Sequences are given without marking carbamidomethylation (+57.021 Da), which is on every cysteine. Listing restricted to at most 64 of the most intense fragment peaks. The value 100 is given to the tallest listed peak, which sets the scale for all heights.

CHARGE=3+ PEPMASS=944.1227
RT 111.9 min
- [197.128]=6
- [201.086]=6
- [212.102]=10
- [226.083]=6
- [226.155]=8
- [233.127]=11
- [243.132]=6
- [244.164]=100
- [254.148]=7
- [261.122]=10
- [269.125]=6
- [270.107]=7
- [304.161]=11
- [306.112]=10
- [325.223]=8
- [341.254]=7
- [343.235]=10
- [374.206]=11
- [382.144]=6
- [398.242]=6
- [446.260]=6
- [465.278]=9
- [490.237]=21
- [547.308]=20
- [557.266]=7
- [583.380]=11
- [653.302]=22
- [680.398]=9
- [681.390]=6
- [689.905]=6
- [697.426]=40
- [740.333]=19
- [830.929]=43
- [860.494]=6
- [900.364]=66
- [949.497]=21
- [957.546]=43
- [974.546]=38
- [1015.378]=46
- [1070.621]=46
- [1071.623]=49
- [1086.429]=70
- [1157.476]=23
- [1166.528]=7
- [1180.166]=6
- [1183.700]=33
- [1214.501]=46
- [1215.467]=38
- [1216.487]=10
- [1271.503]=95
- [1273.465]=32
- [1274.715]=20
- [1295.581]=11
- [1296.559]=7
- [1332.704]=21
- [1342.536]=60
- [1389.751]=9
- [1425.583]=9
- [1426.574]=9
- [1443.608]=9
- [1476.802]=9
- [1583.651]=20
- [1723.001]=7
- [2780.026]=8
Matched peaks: 304.161 is y2, 490.237 is y3, 653.302 is y4, 740.333 is y5, 900.364 is y6, 1015.378 is y7, 1086.429 is y8, 1157.476 is y9, 1214.501 is y10, 1271.503 is y11, 1342.536 is y12, 341.254 is b3, 583.380 is b5, 697.426 is b6, 957.546 is b8, 1070.621 is b9, 1183.700 is b10, 1425.583 is y13-CH4SO, 1583.651 is y15-CH4SO, 680.398 is b6-NH3, 212.102 is internal-NP, 233.127 is internal-PY-CO, 243.132 is internal-IE, 261.122 is internal-PY, 306.112 is internal-GTM[+15.9949], 374.206 is internal-PYL, 1071.623 is b9 isotope
ID: KVIEINPYLLGTM[+15.9949]AGGAADCSYWER, 99%
Mods: oxidation on M13
Elemental formula: C125H192N32O39S2
Theoretical neutral mass: 2829.3466 Da
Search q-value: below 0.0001
Neutral mass: 2829.346 Da
Order not fixed by the main ion series: K1-I3, E4-I5, P7-Y8, G11-M13, E24-R25

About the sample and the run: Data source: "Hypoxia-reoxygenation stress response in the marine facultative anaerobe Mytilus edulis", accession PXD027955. The sample material stems from Mytilus edulis. The sample: material: digestive gland mitochondria; extract: phosphoprotein enrichment; treatment: hypoxia-reoxygenation (10 min anoxia, 15 min reoxygenation). The peptides come from proteins digested with trypsin. Analysis was carried out on Q Exactive.